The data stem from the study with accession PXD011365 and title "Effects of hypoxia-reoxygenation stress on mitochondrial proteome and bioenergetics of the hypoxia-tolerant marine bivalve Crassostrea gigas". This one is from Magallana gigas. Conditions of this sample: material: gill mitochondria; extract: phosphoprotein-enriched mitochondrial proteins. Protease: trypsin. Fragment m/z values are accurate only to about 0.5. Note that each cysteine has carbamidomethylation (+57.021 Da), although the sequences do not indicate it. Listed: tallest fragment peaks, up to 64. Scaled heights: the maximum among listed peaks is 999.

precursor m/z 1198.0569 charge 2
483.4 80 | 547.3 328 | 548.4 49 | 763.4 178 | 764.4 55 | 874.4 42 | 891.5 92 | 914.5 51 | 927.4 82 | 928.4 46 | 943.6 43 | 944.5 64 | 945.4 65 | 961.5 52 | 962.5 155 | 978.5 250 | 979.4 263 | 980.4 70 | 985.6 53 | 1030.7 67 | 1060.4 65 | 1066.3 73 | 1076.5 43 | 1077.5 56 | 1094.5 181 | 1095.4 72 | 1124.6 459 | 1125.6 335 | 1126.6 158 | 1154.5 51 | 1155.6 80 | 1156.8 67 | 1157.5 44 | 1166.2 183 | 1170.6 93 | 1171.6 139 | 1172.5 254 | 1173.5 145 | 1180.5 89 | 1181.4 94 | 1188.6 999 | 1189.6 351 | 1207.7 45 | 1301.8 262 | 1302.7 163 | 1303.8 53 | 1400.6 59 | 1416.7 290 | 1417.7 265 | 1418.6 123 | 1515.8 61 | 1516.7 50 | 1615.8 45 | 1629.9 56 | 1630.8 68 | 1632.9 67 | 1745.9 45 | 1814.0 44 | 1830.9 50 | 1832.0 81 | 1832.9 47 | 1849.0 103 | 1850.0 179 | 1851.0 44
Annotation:
547.3 → y5
763.4 → y7
891.5 → y8
978.5 → y9
1188.6 → y11
1301.8 → y12
1416.7 → y13
1515.8 → y14
1629.9 → y15
1030.7 → y19^2
979.4 → b9
1094.5 → b10
1207.7 → b11
1417.7 → b13
1632.9 → b15
1849.0 → b17
874.4 → y8-NH3
1170.6 → y11-H2O
1171.6 → y11-NH3
962.5 → b9-NH3
1076.5 → b10-H2O
1077.5 → b10-NH3
1400.6 → b13-NH3
1615.8 → b15-NH3
1830.9 → b17-H2O
1832.0 → b17-NH3
548.4 → y5+i
764.4 → y7+i
980.4 → b9+i
1095.4 → b10+i
1302.7 → y12+i
1418.6 → b13+i
1516.7 → y14+i
1630.8 → y15+i
1832.9 → b17-NH3+i
Putative peptide: YTASNNDNVDLPLSQSEPVM(ox)GK [99%]
Chemical formula: C100H159N27O39S
Monoisotopic mass: 2394.1009 Da
Precursor mass error: -0.7 ppm
Share of listed intensity explained: 60%
Backbone bonds with an ion: 10 of 21
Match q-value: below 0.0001
Protein match: Fibropellin-1 (A0A8W8JHD7)
Residues: 403-424
Protein's organism: Magallana gigas
Neutral mass: 2394.099 Da
Stretches of unproven order: Y1-A3, S4-D7, P12-L13, S16-E17, P18-K22